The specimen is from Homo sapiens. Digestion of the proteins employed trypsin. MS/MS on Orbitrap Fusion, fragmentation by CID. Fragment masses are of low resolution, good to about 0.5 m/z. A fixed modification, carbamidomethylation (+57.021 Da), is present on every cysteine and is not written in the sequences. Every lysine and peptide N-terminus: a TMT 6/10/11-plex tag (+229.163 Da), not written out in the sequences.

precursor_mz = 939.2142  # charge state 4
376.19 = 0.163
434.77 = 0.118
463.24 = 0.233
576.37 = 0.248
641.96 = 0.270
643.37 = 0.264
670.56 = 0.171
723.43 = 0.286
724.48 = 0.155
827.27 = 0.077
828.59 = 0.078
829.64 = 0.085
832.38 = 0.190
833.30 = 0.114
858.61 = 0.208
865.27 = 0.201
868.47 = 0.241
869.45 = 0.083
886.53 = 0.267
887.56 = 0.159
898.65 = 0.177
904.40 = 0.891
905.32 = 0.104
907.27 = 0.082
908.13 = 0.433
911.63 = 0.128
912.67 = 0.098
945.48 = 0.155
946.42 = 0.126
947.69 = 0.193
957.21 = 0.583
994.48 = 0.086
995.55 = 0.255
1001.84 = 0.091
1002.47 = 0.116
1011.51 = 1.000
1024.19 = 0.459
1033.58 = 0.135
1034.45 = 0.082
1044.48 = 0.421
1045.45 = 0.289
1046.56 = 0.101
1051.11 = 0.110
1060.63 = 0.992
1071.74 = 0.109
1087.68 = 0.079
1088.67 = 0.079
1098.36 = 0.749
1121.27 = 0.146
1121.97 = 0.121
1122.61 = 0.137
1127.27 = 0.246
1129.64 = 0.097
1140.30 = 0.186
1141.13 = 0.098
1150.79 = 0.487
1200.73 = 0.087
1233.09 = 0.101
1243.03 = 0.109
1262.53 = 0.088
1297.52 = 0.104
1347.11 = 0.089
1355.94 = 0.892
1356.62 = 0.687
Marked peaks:
376.19 y(1)+ +K
463.24 y(2)+ +S
576.37 y(3)+ +L
723.43 y(4)+ +F
886.53 y(5)+ +Y
1033.58 y(6)+ +F
828.59 y(18)+++
1355.94 y(20)++ +PE
904.40 y(20)+++
832.38 b(5)+
945.48 b(6)+ +L
1044.48 b(7)+ +V
1140.30 b(18)++
1233.09 b(19)++ +W
908.13 b(21)+++ +QQ
1011.51 b(23)+++ +FY
868.47 y(5)-H2O+
1356.62 a(11)+
1071.74 y(14)++ or b(17)++
724.48 y(4)+ isotope
833.30 b(5)+ isotope
887.56 y(5)+ isotope
1034.45 y(6)+ isotope
1045.45 b(7)+ isotope
Best match: CQQEGLVPEGGVEEERDHWQQFYFLSK - 99%
Theoretical neutral mass: 3752.8299 Da | Bonds covered: 12 of 26 | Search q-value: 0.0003 | Precursor neutral mass: 3752.828 Da | Order taken from the database: C1-G5, P8-E9, G10-H18